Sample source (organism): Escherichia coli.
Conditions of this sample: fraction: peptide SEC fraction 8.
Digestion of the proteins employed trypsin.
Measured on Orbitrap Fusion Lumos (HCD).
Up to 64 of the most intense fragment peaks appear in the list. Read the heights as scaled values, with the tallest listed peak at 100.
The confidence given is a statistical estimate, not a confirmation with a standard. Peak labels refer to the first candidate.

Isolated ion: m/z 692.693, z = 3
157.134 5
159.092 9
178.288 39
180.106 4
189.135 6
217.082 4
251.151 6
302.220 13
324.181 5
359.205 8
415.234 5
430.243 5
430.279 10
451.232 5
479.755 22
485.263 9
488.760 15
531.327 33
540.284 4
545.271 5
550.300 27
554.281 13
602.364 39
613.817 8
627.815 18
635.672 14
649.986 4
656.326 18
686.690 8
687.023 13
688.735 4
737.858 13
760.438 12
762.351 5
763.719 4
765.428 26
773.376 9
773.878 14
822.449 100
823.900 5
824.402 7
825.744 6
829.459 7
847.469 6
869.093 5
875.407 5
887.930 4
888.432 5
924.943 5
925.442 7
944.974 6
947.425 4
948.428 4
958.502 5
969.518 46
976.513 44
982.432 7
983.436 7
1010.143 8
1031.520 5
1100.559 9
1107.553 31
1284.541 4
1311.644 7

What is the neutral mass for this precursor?
The expression (m/z − 1.00728) × 3 evaluates to 2075.057 Da.

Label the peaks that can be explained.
[(189.135, "y1"), (217.082, "internal SE"), (251.151, "b2"), (302.220, "y2"), (324.181, "b6++"), (415.234, "b8-H2O++"), (430.279, "y3"), (451.232, "b4"), (479.755, "b9-H2O++"), (485.263, "y8++"), (488.760, "b9++"), (531.327, "y4"), (545.271, "b10-H2O++"), (550.300, "b5"), (554.281, "b10++"), (602.364, "y5"), (627.815, "b11++"), (656.326, "b12++"), (686.690, "precursor-H2O+++"), (687.023, "precursor-NH3+++"), (737.858, "b13++"), (760.438, "b7"), (765.428, "y6"), (773.376, "b14++"), (773.878, "b14++ isotope"), (822.449, "y7"), (823.900, "b15++"), (824.402, "b15++ isotope"), (829.459, "b8-H2O"), (847.469, "b8"), (887.930, "b16++"), (888.432, "b16++ isotope"), (958.502, "b9-H2O"), (969.518, "y8"), (976.513, "b9"), (1100.559, "y9"), (1107.553, "b10"), (1311.644, "b12")]

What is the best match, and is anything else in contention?
IHAEVPLSEMFGYATQLR(me), 90%

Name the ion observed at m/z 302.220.
m/z 302.220 is assigned as y2, that is, the last 2 residues (LR), charge 1+.

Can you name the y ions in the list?
y1, y2, y3, y4, y5, y6, y7, y8 and y9.